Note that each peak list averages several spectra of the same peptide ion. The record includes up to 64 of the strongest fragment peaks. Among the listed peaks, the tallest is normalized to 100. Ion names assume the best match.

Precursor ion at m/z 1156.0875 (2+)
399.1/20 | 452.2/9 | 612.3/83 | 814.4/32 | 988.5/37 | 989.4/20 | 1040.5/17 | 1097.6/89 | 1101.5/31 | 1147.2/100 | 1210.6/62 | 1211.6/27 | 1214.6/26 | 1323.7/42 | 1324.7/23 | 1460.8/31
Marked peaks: 399.1 is y3 +HSR; 612.3 is y6 +GGV; 814.4 is y8 +SD; 1040.5 is y10 +LL; 1097.6 is y11 +G; 1210.6 is y12 +I; 1323.7 is y13 +L; 1460.8 is y14 +H; 988.5 is b9; 1101.5 is b10 +L; 1214.6 is b11 +I; 1147.2 is prec-H2O(2+); 989.4 is b9 isotope; 1211.6 is y12 isotope; 1324.7 is y13 isotope
Best hit: ESFESGTLHLIGLLSDGGVHSR, 90%
Modifications: none | Molecular formula: C100H159N29O34 | Explained intensity: 99% | Cleavages seen: 8 of 21 | Taxon: Zea mays | Order not fixed by the main ion series: E1-L8, S15-D16, G17-V19, H20-R22

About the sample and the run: The sample analysed here came from Zea mays. Fragmentation was carried out by HCD. Fragment masses are of low resolution, good to about 0.5 m/z.